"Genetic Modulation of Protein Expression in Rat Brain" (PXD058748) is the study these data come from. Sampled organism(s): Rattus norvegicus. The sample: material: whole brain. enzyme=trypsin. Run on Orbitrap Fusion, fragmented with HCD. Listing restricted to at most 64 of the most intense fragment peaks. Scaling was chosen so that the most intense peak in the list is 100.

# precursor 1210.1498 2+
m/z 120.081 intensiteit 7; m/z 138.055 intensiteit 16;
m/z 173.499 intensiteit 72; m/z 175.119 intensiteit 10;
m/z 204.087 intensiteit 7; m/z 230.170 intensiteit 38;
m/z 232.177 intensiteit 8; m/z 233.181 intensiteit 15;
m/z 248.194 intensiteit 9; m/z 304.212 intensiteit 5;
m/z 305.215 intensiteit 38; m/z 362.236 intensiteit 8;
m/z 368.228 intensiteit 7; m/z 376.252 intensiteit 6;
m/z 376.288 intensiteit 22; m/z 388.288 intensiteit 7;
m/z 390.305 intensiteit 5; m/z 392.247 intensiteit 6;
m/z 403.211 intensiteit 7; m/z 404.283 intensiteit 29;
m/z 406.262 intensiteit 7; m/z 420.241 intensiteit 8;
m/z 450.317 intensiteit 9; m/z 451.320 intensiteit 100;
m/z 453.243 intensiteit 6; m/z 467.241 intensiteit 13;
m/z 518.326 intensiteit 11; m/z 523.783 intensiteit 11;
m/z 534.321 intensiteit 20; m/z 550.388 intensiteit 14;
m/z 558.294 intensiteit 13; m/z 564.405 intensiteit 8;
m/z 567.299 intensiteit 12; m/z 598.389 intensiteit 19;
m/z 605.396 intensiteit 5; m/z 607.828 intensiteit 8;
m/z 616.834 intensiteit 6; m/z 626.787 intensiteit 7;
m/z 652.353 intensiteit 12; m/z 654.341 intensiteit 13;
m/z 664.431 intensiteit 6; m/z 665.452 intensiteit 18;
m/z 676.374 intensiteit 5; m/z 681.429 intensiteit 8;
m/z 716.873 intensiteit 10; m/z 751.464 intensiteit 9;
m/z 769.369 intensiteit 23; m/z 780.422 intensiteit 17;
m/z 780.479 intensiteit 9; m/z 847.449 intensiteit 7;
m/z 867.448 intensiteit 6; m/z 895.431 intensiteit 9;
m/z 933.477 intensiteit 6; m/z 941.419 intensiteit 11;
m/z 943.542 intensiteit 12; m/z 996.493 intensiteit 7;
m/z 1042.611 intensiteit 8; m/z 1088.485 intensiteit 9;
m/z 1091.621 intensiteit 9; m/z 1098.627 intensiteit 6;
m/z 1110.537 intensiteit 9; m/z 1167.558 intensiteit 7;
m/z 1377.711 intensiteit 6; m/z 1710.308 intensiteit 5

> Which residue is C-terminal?
That is lysine (K).

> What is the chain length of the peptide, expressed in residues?
Peptide length = 16 residues.

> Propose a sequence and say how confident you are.
[+304.2071]-VNFDSENGPIVYDTLK[+304.2071] (99%)

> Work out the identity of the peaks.
120.081 is imm F, 305.215 is intact tag, 376.288 is a1, 404.283 is b1, 451.320 is y1, 518.326 is b2, 564.405 is y2, 665.452 is y3, 780.422 is b4, 780.479 is y4, 867.448 is b5, 943.542 is y5, 996.493 is b6, 1042.611 is y6, 1110.537 is b7, 1167.558 is b8